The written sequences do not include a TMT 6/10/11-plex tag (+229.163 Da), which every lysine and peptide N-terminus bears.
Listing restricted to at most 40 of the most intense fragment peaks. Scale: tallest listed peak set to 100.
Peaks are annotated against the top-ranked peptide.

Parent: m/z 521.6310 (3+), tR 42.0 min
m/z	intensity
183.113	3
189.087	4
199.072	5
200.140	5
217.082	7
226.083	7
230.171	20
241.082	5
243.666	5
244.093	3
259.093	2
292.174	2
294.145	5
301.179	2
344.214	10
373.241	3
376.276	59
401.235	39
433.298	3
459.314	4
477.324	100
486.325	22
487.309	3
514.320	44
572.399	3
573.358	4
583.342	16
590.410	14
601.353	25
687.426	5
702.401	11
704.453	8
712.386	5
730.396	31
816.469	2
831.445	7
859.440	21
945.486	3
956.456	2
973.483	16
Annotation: y1+ 376.276, y2+ 477.324, y3+ 590.410, y4+ 704.453, b1+ 344.214, b2+ 401.235, b3+ 514.320, b4+ 601.353, b5+ 730.396, b6+ 859.440, b7+ 973.483, y2-H2O+ 459.314, y3-H2O+ 572.399, y4-NH3+ 687.426, y5-NH3+ 816.469, b4-H2O+ 583.342, b5-H2O+ 712.386, b7-NH3+ 956.456, a2+ 373.241, a3+ 486.325, a4+ 573.358, a5+ 702.401, a6+ 831.445, a7+ 945.486, int SE-CO 189.087, int SE-H2O 199.072, int SE 217.082, int EN-H2O 226.083, int EE-H2O 241.082, int EN 244.093, int EE 259.093, cleaved tag 230.171
Top candidate: NGISEENLTK
Estimated probability: 0.99
Other candidates: n/a
Modified residues: only the fixed ones
Formula: C61[13C]8H117N15[15N]2O23
Monoisotopic mass: 1561.8717 Da
Bond coverage: 9 of 9
Species: Drosophila melanogaster
Order taken from the database: none

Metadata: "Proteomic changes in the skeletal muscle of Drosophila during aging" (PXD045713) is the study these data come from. The sample comes from Drosophila melanogaster. Sample details: run type: fraction series; strain: w1118; material: thorax (skeletal muscle), male; mixed conditions: age 1 week and 8 weeks; fraction: 8. Protease used: trypsin. Mass spectrometer: Orbitrap Fusion. Fragmentation method: HCD.